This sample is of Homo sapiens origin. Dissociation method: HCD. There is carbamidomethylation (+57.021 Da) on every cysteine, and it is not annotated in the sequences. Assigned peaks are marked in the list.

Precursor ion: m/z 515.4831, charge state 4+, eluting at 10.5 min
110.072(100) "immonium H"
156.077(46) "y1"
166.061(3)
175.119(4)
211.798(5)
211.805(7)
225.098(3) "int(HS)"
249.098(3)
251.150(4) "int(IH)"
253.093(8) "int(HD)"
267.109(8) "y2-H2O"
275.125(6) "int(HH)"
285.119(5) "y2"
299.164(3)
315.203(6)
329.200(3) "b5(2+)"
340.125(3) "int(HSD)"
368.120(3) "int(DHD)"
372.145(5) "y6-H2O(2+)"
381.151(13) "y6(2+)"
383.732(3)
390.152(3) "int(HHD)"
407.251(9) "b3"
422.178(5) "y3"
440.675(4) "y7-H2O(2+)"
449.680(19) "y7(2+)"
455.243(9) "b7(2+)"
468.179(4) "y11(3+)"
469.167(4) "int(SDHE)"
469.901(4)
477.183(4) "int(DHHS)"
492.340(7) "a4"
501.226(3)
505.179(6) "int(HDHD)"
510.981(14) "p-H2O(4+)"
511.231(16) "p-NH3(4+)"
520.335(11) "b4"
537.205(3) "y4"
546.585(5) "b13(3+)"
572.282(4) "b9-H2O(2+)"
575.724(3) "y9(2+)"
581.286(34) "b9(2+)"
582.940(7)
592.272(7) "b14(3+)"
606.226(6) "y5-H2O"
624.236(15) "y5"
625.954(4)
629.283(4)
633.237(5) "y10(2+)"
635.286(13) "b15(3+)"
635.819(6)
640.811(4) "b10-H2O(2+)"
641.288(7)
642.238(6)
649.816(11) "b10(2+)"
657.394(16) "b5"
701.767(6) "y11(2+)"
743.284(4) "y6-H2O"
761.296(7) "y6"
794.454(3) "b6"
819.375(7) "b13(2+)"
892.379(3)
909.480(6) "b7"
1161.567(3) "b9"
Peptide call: RIHIHHDHDHHSDHEH
Confidence: 99%
Molecular formula: C86H119N35O26
Monoisotopic mass: 2057.9065 Da
Error: -1.6 ppm
Bond coverage: 12 of 15
From protein: Zinc transporter ZIP6 (SLC39A6, Q13433)
Residues whose order the peaks leave open: R1-H3, H8-D9